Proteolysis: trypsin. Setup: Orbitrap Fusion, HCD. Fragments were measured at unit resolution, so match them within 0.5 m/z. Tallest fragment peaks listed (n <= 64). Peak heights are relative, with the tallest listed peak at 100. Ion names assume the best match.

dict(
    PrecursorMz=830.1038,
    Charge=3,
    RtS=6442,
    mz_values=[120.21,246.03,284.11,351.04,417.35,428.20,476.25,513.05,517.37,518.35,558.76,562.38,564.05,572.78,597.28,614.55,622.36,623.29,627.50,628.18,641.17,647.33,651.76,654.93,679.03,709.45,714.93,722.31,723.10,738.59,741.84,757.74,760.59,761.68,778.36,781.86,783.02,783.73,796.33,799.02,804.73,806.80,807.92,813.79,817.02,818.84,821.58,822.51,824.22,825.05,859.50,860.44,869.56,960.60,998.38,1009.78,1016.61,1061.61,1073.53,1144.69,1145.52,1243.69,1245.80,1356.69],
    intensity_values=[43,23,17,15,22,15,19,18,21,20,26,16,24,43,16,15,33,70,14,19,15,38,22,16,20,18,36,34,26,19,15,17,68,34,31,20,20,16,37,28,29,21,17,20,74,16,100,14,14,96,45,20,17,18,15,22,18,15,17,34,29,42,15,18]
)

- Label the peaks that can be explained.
  120.21: Imm-F
417.35: y3+
572.78: b10++
622.36: b11++
623.29: y11++
647.33: y5+
679.03: b12++
760.59: y6+
761.68: y6+ isotope
824.22: parent-H2O+++
859.50: y7+
860.44: y7+ isotope
960.60: y8+
1061.61: y9+
1073.53: b9+
1144.69: b10+
1145.52: b10+ isotope
1243.69: b11+
1245.80: y11+
1356.69: b12+

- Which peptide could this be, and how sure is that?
  1) DVLFRDDPDAVLATTVLETIER, probability 99%